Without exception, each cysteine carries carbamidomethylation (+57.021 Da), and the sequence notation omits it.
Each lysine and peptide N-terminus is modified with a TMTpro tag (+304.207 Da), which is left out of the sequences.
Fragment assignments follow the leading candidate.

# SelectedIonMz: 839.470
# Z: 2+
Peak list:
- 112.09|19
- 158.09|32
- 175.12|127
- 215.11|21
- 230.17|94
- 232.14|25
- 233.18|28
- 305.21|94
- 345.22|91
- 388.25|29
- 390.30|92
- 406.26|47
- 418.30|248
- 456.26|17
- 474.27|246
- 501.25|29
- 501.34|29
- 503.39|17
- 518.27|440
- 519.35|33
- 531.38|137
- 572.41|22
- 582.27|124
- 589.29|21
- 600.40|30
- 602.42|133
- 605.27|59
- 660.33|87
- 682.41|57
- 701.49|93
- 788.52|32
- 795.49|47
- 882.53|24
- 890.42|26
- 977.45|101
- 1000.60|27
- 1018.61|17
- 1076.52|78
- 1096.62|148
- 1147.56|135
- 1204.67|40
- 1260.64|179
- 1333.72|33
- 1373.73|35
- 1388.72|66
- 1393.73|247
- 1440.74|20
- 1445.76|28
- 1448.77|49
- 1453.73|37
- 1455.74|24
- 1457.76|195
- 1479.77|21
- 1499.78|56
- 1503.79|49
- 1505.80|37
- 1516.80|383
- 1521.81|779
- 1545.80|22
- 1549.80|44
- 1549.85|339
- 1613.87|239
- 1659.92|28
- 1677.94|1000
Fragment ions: 175.12 y(1) +R | 232.14 y(2) +G | 345.22 y(3) +I | 474.27 y(4) +E | 589.29 y(5) +D | 660.33 y(6) +A | 890.42 y(8) +TE | 977.45 y(9) +S | 1076.52 y(10) +V | 1147.56 y(11) +A | 1260.64 y(12) +L | 418.30 b(1) +L | 531.38 b(2) +L | 602.42 b(3) +A | 701.49 b(4) +V | 788.52 b(5) +S | 1018.61 b(7) +TE | 1204.67 b(9) +AD | 1333.72 b(10) +E | 158.09 y(1)-NH3 | 215.11 y(2)-NH3 | 456.26 y(4)-H2O | 1000.60 b(7)-H2O | 390.30 a(1) | 503.39 a(2) | 1677.94 precursor | 112.09 imm. R-NH3 | 305.21 intact tag
Interpretation: LLAVSTEADEIGR
How sure: high, 99%
Modified residues: only the fixed ones | Molecular formula: C66[13C]7H125N17[15N]2O25 | Calculated mass: 1676.9270 Da | Bond coverage: 11 of 12 | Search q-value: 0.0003 | Taxon: Python bivittatus

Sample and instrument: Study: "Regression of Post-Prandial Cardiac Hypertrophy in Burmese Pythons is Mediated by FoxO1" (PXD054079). Species: Python bivittatus. Sample conditions: material: heart ventricle tissue; mixed: pooled feeding timepoints (TMT multiplex). Digest: trypsin. Acquisition instrument: Q Exactive HF-X. Fragment peaks have been charge-reduced to 1+ wherever their charge could be determined.